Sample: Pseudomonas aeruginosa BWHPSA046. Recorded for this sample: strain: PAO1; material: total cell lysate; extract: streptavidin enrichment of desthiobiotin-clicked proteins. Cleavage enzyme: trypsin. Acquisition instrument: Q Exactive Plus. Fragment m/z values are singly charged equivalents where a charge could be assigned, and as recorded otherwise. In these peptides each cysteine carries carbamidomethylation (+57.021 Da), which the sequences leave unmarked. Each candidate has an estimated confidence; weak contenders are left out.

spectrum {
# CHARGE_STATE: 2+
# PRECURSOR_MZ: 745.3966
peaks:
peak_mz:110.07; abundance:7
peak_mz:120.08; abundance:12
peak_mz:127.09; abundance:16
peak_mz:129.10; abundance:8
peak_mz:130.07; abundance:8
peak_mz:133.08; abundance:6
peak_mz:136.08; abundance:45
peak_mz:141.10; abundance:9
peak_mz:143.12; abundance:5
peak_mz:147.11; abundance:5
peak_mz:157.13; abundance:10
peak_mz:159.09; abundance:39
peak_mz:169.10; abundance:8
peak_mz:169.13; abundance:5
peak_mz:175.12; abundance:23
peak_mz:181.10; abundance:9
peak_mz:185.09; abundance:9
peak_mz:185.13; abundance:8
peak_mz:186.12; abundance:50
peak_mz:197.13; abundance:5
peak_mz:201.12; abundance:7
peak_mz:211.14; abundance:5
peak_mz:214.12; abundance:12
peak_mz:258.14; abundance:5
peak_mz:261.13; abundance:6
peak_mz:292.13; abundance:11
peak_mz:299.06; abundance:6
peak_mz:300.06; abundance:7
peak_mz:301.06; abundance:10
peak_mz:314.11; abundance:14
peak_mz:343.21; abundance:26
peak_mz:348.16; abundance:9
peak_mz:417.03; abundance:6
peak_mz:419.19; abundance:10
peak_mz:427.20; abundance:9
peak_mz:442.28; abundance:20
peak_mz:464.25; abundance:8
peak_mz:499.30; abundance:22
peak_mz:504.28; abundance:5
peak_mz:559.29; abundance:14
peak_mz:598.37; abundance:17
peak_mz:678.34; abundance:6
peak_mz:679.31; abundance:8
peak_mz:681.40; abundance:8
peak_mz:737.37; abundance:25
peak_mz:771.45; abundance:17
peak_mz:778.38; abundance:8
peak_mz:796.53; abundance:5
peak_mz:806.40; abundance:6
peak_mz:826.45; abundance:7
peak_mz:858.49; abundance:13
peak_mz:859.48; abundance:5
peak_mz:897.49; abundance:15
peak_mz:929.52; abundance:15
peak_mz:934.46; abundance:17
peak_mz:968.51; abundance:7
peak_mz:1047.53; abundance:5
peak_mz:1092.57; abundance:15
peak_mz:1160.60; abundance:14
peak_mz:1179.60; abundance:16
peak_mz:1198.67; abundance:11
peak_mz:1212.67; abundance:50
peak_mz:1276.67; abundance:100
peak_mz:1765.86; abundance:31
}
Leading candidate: NVPSYALM(ox)VGVPAR (high)
Mods: oxidation on M8; Molecular formula: C66H108N18O19S; Bond coverage: 8 of 13; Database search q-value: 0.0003; Precursor neutral mass: 1488.779 Da; Stretches of unproven order: N1-V2, P3-Y5, L7-M8, P12-A13
Ion assignments: 136.08 = imm(Y), 141.10 = int PA-28, 157.13 = int AL-28, 169.10 = int PA, 169.13 = int VP-28, 175.12 = y1, 185.09 = int PS, 185.13 = int AL, 186.12 = a2, 197.13 = int VP, 214.12 = b2, 261.13 = int LM(ox), 343.21 = y3, 348.16 = int PSY, 419.19 = int PSYA, 442.28 = y4, 499.30 = y5, 598.37 = y6, 679.31 = int PSYALM(ox), 681.40 = y7-64, 858.49 = y8, 929.52 = y9, 1212.67 = y12-64, 1276.67 = y12